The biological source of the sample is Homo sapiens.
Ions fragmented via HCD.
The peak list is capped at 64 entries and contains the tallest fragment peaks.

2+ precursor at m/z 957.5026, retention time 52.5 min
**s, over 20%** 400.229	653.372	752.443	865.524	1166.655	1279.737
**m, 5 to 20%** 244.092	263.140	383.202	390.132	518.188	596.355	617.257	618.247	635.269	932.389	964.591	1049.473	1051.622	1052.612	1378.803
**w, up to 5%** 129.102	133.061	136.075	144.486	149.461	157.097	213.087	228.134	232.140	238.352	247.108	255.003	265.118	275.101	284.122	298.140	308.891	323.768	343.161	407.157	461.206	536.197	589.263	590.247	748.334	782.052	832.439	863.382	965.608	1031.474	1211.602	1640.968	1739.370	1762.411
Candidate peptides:
1. EYDQVLDSVLVGPVPAGR	very strong
Modifications: none
Molecular formula: C85H136N22O28
Precursor mass error: +0.6 ppm
Bonds covered: 11 of 17
Source protein: Histone chaperone ASF1A (ASF1A, Q9Y294)
Species: Homo sapiens
Labelled peaks:
653.372 y7
400.229 y4
865.524 y9
752.443 y8
1279.737 y13
1166.655 y12
596.355 y6
1051.622 y11
518.188 b4-H2O
244.092 int DQ
390.132 b3-H2O
1378.803 y14
964.591 y10
635.269 b5
617.257 b5-H2O
383.202 y4-NH3
932.389 b8-H2O
618.247 b5-NH3
1049.473 b9
228.134 int QV
536.197 b4
407.157 int YDQ
265.118 a2
1031.474 b9-H2O
343.161 int DQV
863.382 b7
136.075 Y immonium
275.101 b2-H2O
232.140 y2
129.102 int VG-CO
157.097 int VG